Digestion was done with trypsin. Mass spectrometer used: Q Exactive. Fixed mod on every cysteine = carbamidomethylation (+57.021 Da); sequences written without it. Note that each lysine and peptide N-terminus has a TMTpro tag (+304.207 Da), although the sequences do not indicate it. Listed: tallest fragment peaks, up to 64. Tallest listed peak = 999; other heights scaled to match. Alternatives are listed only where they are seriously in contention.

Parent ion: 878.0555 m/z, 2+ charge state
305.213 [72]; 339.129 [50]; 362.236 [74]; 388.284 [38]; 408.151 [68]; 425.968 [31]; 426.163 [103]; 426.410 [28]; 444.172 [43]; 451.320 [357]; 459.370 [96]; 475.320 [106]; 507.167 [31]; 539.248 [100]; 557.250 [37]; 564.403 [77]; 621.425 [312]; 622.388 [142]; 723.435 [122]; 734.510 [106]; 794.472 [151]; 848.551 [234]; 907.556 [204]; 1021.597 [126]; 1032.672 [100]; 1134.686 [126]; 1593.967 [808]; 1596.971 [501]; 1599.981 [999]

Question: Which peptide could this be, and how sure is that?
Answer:
- GLFTAINLGLK | confident

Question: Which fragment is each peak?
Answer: whole tag at 305.213; b1 at 362.236; y1 at 451.320; b2 at 475.320; y2 at 564.403; y3 at 621.425; b3 at 622.388; b4 at 723.435; y4 at 734.510; b5 at 794.472; y5 at 848.551; b6 at 907.556; b7 at 1021.597; y7 at 1032.672; b8 at 1134.686

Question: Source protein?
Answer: Sphingomyelin phosphodiesterase (SMPD1, P17405), residues 96 to 106.

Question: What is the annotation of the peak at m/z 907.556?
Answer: That's b6 at m/z 907.556, in other words the first 6 residues (GLFTAI), charge 1+.

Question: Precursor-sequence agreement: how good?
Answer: Referenced to the computed m/z of 878.0548, the error is +0.7 ppm.